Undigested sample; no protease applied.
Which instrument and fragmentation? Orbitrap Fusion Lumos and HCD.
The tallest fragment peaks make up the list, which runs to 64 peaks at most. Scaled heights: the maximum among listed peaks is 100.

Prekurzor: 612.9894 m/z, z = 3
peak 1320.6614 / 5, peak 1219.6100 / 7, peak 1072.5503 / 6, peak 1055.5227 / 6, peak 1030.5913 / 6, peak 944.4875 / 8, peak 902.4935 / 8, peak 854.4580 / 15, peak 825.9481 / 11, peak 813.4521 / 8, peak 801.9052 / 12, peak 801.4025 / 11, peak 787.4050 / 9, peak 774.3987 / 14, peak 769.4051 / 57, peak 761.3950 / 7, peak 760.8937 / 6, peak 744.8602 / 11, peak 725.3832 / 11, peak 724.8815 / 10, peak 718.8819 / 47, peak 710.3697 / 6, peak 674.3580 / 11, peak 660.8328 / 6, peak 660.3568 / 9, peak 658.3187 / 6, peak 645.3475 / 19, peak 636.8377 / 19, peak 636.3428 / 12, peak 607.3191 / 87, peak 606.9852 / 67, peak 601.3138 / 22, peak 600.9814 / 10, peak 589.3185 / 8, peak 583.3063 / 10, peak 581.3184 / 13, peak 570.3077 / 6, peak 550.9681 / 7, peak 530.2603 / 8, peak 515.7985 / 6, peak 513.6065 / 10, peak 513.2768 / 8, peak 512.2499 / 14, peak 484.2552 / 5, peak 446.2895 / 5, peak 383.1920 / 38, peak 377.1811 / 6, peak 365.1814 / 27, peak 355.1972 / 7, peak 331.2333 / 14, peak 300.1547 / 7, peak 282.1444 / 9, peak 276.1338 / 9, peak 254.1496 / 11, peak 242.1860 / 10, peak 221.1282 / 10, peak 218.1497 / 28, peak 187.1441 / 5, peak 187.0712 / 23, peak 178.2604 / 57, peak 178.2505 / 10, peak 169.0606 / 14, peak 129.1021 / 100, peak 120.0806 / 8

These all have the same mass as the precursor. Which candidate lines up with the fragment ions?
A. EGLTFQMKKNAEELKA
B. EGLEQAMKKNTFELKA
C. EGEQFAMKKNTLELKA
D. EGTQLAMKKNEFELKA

A - EGLTFQMKKNAEELKA. Matched b and y ions by option: 16 for A, 7 for B, 5 for C and 5 for D.

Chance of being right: 99%
Labelled peaks: 218.1497 = y2, 331.2333 = y3, 589.3185 = y5, 660.3568 = y6, 774.3987 = y7, 902.4935 = y8, 1030.5913 = y9, 515.7985 = y9++, 581.3184 = y10++, 645.3475 = y11++, 718.8819 = y12++, 769.4051 = y13++, 825.9481 = y14++, 550.9681 = y14+++, 854.4580 = y15++, 187.0712 = b2, 300.1547 = b3, 636.3428 = y11-H2O++, 636.8377 = y11-NH3++, 710.3697 = y12-NH3++, 760.8937 = y13-NH3++, 169.0606 = b2-H2O, 282.1444 = b3-H2O, 383.1920 = b4-H2O, 530.2603 = b5-H2O, 658.3187 = b6-H2O, 744.8602 = b13-H2O++, 801.4025 = b14-H2O++, 606.9852 = prec-H2O+++, 607.3191 = prec-NH3+++, 242.1860 = internal LK, 276.1338 = internal FQ, 377.1811 = internal TFQ, 120.0806 = immonium F, 761.3950 = y13-NH3++ iso1, 801.9052 = b14-H2O++ iso1